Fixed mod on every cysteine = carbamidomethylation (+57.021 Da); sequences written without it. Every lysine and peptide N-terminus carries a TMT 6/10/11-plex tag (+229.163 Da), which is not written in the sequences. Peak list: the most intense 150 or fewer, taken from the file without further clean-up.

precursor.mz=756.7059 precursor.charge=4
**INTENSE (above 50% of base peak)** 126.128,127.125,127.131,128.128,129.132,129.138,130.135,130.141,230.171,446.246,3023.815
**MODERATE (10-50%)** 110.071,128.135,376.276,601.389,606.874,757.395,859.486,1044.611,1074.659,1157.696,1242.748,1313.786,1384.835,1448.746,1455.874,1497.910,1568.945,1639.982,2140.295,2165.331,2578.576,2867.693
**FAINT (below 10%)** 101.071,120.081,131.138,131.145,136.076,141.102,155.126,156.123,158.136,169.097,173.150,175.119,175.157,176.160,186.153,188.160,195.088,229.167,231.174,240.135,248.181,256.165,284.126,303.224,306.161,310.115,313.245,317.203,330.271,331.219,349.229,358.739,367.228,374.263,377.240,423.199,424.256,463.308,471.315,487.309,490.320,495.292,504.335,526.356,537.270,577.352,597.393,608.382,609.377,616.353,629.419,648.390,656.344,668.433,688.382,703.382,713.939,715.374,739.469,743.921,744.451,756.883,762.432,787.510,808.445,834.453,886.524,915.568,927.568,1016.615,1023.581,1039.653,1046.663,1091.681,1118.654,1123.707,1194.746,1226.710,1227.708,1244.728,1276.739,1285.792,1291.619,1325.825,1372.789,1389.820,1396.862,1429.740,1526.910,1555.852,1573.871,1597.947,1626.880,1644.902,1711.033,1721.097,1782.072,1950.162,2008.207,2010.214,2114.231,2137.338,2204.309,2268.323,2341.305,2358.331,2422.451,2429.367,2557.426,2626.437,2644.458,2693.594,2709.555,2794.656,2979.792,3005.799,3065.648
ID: TN[Deamidated]GLTKPAALAAAPAKPGGAGGSK (secure)
Mods: deamidation on N2
Monoisotopic mass: 3022.7950 Da
Precursor error: -0.2 ppm
Intensity explained: 70%
Cleavages seen: 16 of 23
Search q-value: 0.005
Protein match: Cullin-4A (CUL4A, Q13619)
Location: 18-41
Measured neutral mass: 3022.794 Da
Residues the ladder does not order: G3-L4, T5-K6, P7-A8, P14-K16
Ions assigned: 3023.815 prec, 230.171 cleaved tag, 129.132 reporter ion, 127.131 reporter ion, 127.125 reporter ion, 126.128 reporter ion, 128.128 reporter ion, 446.246 b2, 130.135 reporter ion, 130.141 reporter ion, 129.138 reporter ion, 859.486 y8, 128.135 reporter ion, 1384.835 y11, 2578.576 y22, 376.276 y1, 2165.331 b16, 1497.910 b11, 1568.945 b12, 1313.786 b9, 1074.659 b6, 1639.982 b13, 1242.748 b8, 1455.874 y12, 1597.947 y14, 331.219 b1, 1950.162 y18, 231.174 cleaved tag isotope, 577.352 y4, 713.939 b10++, 526.356 internal KPA, 1046.663 a6, 1285.792 a9, 1526.910 y13, 762.432 y7, 629.419 internal GLTK, 240.135 internal PAA, 131.138 reporter ion, 1711.033 y15, 2137.338 a16, 2693.594 y23, 303.224 a1, 1782.072 y16, 648.390 y5, 131.145 reporter ion, 495.292 internal PAALAA, 597.393 internal KPAA, 688.382 y6-NH3, 424.256 internal PAALA, 256.165 internal AAL, 616.353 b4, 463.308 y2

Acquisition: The sample is from Homo sapiens. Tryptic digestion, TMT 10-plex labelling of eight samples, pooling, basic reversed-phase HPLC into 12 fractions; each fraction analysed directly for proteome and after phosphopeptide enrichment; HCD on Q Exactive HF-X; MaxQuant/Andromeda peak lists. Conditions of this sample: strain: iPSC line with NKX2-1 GFP and SFTPC tdTomato reporters; material: iPSC-derived alveolar epithelial type 2 cells; genotype: doxycycline-inducible KRAS G12D in AAVS1; extract: whole proteome; tmt mix: doxycycline vs vehicle. Cleavage enzyme: trypsin. Tandem mass spectra were obtained on Q Exactive HF-X. Processing: isotope clusters collapsed and converted to charge 1; other peaks left as measured.